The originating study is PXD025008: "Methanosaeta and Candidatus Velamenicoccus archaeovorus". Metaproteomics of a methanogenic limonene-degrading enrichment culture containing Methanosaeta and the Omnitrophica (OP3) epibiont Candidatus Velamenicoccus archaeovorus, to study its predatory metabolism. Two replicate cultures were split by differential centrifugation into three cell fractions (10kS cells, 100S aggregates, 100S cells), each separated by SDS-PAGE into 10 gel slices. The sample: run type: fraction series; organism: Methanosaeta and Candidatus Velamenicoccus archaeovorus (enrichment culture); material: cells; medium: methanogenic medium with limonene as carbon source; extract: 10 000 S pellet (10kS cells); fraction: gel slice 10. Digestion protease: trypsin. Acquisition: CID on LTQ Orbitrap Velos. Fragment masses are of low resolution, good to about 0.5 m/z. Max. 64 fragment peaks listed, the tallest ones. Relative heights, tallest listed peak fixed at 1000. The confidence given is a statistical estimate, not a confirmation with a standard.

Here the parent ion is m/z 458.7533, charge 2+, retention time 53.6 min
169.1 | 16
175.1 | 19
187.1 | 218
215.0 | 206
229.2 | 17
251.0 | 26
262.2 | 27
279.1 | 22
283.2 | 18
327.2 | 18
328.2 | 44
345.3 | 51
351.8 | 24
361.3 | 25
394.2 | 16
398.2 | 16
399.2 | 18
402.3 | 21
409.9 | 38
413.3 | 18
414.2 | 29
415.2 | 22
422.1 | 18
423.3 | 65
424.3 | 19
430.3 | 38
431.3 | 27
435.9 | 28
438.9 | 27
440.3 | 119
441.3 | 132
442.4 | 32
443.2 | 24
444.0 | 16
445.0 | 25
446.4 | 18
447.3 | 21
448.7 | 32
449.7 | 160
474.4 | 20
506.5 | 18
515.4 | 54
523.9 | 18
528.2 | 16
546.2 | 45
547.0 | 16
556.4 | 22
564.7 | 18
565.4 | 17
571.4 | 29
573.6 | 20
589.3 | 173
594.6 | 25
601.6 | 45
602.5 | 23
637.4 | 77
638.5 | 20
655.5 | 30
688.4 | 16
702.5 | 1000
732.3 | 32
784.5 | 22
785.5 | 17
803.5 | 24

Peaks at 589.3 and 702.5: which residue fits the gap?
For a gap of 113.2, the match is leucine or isoleucine (L/I), with residue mass 113.1.

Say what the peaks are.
[(262.2, "y2 +DK"), (361.3, "y3 +V"), (474.4, "y4 +L"), (589.3, "y5 +D"), (702.5, "y6 +L"), (215.0, "b2 +DV"), (328.2, "b3 +L"), (556.4, "b5 +DL"), (655.5, "b6 +V"), (571.4, "y5-H2O"), (784.5, "y7-NH3"), (637.4, "b6-H2O"), (187.1, "a2"), (449.7, "parent-H2O++"), (638.5, "b6-H2O 13C")]

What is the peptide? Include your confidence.
DVLDLVDK - 98%